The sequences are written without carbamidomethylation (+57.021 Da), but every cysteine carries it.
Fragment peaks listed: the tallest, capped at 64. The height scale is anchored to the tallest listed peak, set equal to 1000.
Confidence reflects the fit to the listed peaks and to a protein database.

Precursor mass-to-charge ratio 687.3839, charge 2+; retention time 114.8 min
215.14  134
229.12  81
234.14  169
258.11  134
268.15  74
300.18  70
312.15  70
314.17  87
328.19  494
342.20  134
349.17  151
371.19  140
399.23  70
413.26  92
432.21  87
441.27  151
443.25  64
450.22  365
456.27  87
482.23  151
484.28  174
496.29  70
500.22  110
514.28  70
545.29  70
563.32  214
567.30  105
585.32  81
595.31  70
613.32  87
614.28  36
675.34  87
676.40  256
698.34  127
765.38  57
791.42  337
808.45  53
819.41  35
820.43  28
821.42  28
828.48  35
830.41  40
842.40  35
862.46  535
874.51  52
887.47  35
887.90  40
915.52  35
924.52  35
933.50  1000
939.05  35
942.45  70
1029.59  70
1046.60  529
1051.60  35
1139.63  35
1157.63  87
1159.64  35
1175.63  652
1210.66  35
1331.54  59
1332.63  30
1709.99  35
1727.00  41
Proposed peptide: VVEIAADLLTDSK
Assignment confidence: almost certain
Other possibilities: none found
Modified residues: none | Calculated mass: 1372.7450 Da | Precursor mass error: +6.0 ppm | Intensity explained: 58% | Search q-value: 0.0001 | Measured neutral mass: 1372.753 Da | Residues whose order the peaks leave open: S12-K13
Ions assigned: 215.14 is internal LT; 229.12 is internal VE; 234.14 is y(2); 328.19 is b(3); 342.20 is internal VEI; 349.17 is y(3); 371.19 is internal IAAD; 432.21 is y(4)-H2O; 441.27 is b(4); 443.25 is internal DLLT; 450.22 is y(4); 545.29 is y(5)-H2O; 676.40 is y(6); 791.42 is y(7); 862.46 is y(8); 933.50 is y(9); 1157.63 is y(11)-H2O; 1175.63 is y(11)

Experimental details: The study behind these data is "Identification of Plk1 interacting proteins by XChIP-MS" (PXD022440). Sample from Xenopus laevis. Formaldehyde cross-linked nuclei, sonication, immunoprecipitation with anti-Plk1 or pre-immune serum on protein A Sepharose, short SDS-PAGE, in-gel trypsin digestion; nanoRSLC C18 75 cm, 180 min gradient, TripleTOF 4600, DDA top 20 CID. Sample details: material: chromatin immunoprecipitate from sperm nuclei replicated in egg extract; extract: formaldehyde cross-linked chromatin immunoprecipitation, in-gel tryptic digest. Peptides were generated by digestion with trypsin. The instrument used was TripleTOF 4600.